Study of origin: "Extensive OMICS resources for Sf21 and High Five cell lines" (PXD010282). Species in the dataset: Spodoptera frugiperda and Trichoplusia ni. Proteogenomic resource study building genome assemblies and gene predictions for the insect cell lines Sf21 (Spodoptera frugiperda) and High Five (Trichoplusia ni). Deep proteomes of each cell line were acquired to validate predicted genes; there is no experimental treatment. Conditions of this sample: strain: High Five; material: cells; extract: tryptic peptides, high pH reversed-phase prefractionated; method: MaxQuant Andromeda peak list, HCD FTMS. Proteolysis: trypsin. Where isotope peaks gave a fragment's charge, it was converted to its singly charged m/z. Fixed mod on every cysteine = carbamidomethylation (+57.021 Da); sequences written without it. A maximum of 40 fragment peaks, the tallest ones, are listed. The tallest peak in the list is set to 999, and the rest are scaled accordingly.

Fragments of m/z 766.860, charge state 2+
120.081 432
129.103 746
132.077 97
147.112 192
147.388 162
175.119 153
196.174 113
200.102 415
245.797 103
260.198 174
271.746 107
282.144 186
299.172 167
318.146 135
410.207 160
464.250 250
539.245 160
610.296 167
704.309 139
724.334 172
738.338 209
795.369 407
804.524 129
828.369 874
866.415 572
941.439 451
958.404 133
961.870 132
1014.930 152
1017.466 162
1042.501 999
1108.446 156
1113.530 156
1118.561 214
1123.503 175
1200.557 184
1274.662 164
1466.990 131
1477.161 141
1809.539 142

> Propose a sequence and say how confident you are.
[-17.0265]-QVAQEQAAMEGLM[+15.9949]K
P(correct): 0.95

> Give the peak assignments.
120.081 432 ?
129.103 746 y1-H2O
132.077 97 ?
147.112 192 y1
147.388 162 ?
175.119 153 ?
196.174 113 ?
200.102 415 ?
245.797 103 ?
260.198 174 ?
271.746 107 ?
282.144 186 b3
299.172 167 int VAQ
318.146 135 int GLM[+15.9949]
410.207 160 b4
464.250 250 y4
539.245 160 b5
610.296 167 ?
704.309 139 ?
724.334 172 y6
738.338 209 b7
795.369 407 y7
804.524 129 ?
828.369 874 ?
866.415 572 y8
941.439 451 ?
958.404 133 ?
961.870 132 ?
1014.930 152 ?
1017.466 162 ?
1042.501 999 ?
1108.446 156 ?
1113.530 156 ?
1118.561 214 ?
1123.503 175 y10
1200.557 184 ?
1274.662 164 ?
1466.990 131 ?
1477.161 141 ?
1809.539 142 ?

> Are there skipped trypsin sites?
No missed cleavages.

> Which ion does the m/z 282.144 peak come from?
m/z 282.144 is labelled b3, which refers to the first 3 residues (QVA), charge 1+.